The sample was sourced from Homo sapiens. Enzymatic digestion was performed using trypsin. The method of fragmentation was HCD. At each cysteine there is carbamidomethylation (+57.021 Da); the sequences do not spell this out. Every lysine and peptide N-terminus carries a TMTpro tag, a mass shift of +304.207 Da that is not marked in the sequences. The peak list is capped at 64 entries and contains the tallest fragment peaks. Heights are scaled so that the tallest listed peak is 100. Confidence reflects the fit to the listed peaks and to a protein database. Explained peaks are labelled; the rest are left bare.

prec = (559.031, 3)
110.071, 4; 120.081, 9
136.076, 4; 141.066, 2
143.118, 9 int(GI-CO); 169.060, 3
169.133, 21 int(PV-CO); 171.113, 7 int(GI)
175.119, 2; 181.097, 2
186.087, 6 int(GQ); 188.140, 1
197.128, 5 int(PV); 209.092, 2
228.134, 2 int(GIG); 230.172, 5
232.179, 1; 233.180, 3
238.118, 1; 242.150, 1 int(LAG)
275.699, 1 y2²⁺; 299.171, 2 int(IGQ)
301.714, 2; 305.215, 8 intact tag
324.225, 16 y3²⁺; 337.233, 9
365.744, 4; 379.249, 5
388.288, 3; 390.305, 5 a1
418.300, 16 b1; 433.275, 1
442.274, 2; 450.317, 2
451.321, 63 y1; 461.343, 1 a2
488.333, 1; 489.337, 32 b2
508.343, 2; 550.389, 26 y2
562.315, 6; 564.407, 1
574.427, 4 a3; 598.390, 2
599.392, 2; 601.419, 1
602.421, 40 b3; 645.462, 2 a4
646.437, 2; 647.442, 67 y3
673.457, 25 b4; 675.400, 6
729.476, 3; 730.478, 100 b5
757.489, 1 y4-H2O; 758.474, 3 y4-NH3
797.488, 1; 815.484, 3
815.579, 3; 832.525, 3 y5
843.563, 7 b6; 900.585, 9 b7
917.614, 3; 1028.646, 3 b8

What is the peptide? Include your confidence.
LALAGIGQPVK
Estimated confidence: 99%

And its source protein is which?
Targeting protein for Xklp2 (TPX2, Q9ULW0), residues 238 to 248.